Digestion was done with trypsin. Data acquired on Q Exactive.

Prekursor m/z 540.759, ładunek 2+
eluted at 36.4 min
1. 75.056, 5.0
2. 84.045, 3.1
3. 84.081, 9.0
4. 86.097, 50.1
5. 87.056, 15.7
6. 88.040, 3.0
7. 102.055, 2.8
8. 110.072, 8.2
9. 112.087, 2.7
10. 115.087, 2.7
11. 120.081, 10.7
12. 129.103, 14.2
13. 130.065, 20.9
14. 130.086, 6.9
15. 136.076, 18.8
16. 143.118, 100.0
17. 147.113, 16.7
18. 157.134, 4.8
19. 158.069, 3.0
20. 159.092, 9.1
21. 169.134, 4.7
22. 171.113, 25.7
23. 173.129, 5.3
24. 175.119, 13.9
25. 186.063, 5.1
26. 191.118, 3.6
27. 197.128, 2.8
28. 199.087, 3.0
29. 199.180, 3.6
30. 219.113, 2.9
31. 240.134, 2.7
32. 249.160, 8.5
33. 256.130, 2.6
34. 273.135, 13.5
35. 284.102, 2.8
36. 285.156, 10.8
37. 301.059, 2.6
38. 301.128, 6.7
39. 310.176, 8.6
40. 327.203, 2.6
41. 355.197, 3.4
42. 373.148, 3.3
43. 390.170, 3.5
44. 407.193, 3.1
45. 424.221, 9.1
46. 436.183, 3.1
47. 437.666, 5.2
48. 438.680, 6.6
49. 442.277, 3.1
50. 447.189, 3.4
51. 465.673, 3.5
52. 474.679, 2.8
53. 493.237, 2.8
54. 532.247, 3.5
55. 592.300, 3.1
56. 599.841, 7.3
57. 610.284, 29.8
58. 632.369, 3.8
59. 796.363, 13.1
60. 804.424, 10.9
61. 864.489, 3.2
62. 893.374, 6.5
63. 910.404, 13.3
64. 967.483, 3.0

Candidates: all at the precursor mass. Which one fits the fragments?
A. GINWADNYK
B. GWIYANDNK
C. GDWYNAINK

A. Per candidate, the matched b and y ions number 8 for A, 1 for B and 1 for C.

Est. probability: 0.99
Marked peaks: 84.08 Imm-K-NH3; 86.10 Imm-L/I; 87.06 Imm-N; 88.04 Imm-D; 129.10 y1-H2O; 130.09 y1-NH3; 136.08 Imm-Y; 143.12 a2; 147.11 y1; 159.09 Imm-W; 171.11 b2; 273.14 int. NW-CO; 285.16 b3; 301.13 int. NW; 310.18 y2; 373.15 int. WAD; 390.17 y6-NH3++; 407.19 y3-NH3; 424.22 y3; 447.19 y7-NH3++; 532.25 p-NH3++; 610.28 y5; 796.36 y6; 893.37 y7-NH3; 910.40 y7